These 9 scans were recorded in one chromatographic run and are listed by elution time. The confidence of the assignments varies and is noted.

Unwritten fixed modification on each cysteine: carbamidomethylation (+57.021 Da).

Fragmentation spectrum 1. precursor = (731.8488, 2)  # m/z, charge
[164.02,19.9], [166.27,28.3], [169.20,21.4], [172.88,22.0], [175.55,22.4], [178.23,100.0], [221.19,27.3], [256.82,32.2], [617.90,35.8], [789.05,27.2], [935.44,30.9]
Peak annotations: 935.44 (y8)
Peptide candidates:
* EGLDIEDSEEAKK (0.60)

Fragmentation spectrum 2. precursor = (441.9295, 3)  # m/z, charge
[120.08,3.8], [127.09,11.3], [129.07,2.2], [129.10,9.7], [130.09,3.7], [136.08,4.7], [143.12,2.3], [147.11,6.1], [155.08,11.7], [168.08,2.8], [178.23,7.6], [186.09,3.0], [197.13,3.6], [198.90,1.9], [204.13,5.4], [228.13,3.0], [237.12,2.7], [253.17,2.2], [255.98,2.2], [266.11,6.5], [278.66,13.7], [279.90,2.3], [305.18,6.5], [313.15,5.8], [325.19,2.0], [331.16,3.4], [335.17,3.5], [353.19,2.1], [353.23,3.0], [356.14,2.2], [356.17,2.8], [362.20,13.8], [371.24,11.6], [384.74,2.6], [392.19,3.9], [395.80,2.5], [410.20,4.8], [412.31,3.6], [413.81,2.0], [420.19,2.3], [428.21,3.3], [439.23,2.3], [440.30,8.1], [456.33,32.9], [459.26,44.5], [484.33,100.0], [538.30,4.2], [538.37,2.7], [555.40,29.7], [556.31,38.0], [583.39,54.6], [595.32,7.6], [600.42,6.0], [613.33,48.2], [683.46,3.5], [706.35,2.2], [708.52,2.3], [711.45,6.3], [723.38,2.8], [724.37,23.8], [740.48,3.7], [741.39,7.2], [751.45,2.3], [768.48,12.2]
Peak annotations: 147.11 (y1 +K) | 204.13 (y2 +G) | 305.18 (y3 +T) | 459.26 (y5 +PG) | 556.31 (y6 +P) | 278.66 (y6^2) | 613.33 (y7 +G) | 741.39 (y8 +Q) | 371.24 (b3 +RLT) | 484.33 (b4 +L) | 583.39 (b5 +V) | 711.45 (b6 +Q) | 768.48 (b7 +G) | 384.74 (b7^2) | 129.10 (y1-18) | 130.09 (y1-17) | 538.30 (y6-18) | 595.32 (y7-18) | 723.38 (y8-18) | 724.37 (y8-17) | 362.20 (y8-18^2) | 253.17 (b2-17) | 127.09 (b2-17^2) | 353.23 (b3-18) | 751.45 (b7-17) | 456.33 (a4) | 555.40 (a5) | 683.46 (a6) | 740.48 (a7) | 155.08 (internal-GP) | 186.09 (internal-QG) | 228.13 (internal-VQ) | 313.15 (internal-PGTG) | 410.20 (internal-PPGTG)
Peptide candidates:
* RLTLVQGPPGTGK (0.99)
Elemental formula: C58H102N18O17
Bond coverage: 9 of 12
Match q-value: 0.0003

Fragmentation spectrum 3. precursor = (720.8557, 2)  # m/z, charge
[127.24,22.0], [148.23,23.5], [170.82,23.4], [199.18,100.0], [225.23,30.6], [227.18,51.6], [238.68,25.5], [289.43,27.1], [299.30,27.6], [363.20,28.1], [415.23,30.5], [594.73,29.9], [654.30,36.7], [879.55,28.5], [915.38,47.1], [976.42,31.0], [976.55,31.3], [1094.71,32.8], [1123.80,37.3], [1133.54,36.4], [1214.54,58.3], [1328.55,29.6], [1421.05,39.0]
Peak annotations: 654.30 (y5) | 915.38 (y7 +NM(ox)) | 1214.54 (y10 +EGI) | 227.18 (b2 +II) | 199.18 (a2)
Peptide candidates:
* IIEGINM(ox)SYEQK (0.90)
Elemental formula: C62H101N15O22S
Bond coverage: 3 of 11
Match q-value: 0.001

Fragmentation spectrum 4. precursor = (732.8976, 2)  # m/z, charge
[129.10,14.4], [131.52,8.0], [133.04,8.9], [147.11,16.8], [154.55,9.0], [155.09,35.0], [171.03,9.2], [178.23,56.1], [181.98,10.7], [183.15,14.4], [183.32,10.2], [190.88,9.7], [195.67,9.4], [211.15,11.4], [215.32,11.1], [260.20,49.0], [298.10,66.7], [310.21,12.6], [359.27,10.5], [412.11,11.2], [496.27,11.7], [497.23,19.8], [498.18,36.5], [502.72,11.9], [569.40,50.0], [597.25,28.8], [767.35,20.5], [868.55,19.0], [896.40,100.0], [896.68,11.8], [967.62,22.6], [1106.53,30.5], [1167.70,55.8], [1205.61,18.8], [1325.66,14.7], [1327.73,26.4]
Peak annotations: 147.11 (y1 +K) | 260.20 (y2 +L) | 359.27 (y3 +V) | 569.40 (y5 +PL) | 868.55 (y8 +GLE) | 967.62 (y9 +V) | 1167.70 (y11 +AE) | 1327.73 (y12 +C) | 298.10 (b2 +HC) | 498.18 (b4 +AE) | 597.25 (b5 +V) | 767.35 (b7 +GL) | 896.40 (b8 +E) | 497.23 (b9^2 +P) | 1106.53 (b10 +L) | 1205.61 (b11 +V) | 129.10 (y1-18) | 183.15 (internal-PL-28) | 211.15 (internal-PL) | 310.21 (internal-PLV) | 133.04 (Imm-C(cam))
Peptide candidates:
* HCAEVGLEPLVLK (0.99)
Elemental formula: C65H109N17O19S
Bond coverage: 10 of 12
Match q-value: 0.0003

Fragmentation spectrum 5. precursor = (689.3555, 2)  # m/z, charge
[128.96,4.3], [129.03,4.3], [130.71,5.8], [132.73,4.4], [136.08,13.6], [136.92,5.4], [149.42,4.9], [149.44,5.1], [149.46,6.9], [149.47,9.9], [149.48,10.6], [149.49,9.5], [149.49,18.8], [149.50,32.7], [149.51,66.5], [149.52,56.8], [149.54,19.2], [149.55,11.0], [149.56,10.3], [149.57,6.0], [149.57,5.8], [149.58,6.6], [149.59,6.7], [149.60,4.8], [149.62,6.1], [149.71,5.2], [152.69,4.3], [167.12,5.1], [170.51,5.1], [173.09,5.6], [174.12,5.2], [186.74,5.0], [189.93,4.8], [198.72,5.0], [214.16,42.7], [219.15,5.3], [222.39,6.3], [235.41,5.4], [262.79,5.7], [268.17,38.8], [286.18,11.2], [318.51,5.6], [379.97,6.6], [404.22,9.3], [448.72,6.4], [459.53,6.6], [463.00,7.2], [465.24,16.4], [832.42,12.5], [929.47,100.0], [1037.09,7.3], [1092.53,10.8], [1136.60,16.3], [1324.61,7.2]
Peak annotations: 832.42 (y8) | 929.47 (y9 +P) | 465.24 (y9^2) | 1092.53 (y10 +Y) | 173.09 (b2 +AT) | 286.18 (b3 +L) | 268.17 (b3-18) | 136.08 (Imm-Y)
Peptide candidates:
* ATLYPGDSDGLLR (0.90)
Elemental formula: C60H96N16O21
Bond coverage: 4 of 12
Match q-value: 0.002

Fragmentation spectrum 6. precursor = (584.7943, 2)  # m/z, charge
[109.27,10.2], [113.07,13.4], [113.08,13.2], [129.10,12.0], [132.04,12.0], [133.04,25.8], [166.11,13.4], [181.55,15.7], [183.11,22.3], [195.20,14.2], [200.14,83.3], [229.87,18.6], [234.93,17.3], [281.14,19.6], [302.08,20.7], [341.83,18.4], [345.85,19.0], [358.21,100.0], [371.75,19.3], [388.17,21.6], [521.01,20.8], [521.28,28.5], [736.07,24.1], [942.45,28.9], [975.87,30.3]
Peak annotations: 358.21 (y3 +PNK) | 521.28 (y4 +Y) | 388.17 (b3 +NLC) | 129.10 (y1-18) | 200.14 (a2) | 133.04 (Imm-C(cam))
Peptide candidates:
* NLCFIYPNK (0.90)
Elemental formula: C54H81N13O14S
Bond coverage: 3 of 8
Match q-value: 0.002

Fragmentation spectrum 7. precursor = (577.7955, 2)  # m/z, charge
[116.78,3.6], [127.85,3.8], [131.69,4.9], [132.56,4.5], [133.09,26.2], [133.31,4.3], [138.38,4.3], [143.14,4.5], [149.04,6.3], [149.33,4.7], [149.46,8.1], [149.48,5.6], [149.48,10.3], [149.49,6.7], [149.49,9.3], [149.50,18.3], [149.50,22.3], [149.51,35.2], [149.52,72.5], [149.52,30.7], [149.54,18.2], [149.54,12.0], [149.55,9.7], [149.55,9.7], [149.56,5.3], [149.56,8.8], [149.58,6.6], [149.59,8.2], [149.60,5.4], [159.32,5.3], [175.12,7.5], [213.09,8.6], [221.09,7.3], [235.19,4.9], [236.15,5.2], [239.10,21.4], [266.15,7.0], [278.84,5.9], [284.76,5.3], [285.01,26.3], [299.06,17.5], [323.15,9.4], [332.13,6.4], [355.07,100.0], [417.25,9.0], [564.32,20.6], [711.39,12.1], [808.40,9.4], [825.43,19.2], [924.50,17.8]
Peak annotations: 175.12 (y1 +R) | 417.25 (y3 +IE) | 564.32 (y4 +F) | 711.39 (y5 +F) | 825.43 (y6 +N) | 924.50 (y7 +V) | 808.40 (y6-17) | 213.09 (b2-18)
Peptide candidates:
* ETVNFFIER (0.90)
Elemental formula: C53H79N13O16
Bond coverage: 6 of 8
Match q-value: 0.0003

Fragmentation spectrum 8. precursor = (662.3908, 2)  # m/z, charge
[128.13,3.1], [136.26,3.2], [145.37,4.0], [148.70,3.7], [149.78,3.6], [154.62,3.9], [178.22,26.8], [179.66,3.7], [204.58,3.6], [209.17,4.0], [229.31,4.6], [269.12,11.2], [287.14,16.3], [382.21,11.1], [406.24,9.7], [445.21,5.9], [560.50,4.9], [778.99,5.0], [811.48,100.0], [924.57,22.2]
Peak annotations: 811.48 (y7) | 406.24 (y7^2) | 924.57 (y8 +I) | 287.14 (b3 +ANT) | 269.12 (b3-18) | 382.21 (b4-18)
Peptide candidates:
* ANTLIPLQNALR (0.90)
Elemental formula: C58H102N18O17
Bond coverage: 3 of 11
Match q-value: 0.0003

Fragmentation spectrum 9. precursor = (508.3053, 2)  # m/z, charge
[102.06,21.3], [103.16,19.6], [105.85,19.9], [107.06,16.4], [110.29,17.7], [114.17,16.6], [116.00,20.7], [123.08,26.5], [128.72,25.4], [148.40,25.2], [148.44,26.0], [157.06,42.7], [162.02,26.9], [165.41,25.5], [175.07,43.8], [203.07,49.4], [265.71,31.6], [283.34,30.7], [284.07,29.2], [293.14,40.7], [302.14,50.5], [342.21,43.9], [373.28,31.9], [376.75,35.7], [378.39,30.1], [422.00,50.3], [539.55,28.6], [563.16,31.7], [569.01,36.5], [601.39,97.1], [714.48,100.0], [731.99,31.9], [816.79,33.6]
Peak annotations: 373.28 (y3 +LIK) | 601.39 (y5 +LD) | 714.48 (y6 +I) | 203.07 (b2 +SD) | 302.14 (b3 +V) | 175.07 (a2) | 342.21 (internal-ILD)
Peptide candidates:
* SDVILDLIK (0.98)
Elemental formula: C46H82N10O15
Bond coverage: 4 of 8
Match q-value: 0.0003

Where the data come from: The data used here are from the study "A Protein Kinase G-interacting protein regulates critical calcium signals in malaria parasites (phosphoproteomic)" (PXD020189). The material is from Plasmodium berghei ANKA. The study examines how the cGMP-dependent protein kinase PKG controls calcium signals in malaria parasites through its partner protein ICM1. Phosphoproteomic analysis in Plasmodium berghei gametocytes maps a densely phosphorylated ICM1 region whose phosphorylation depends on PKG activity. Sample details: strain: ANKA. Protein digestion was performed with trypsin. Which instrument? Orbitrap Fusion Lumos.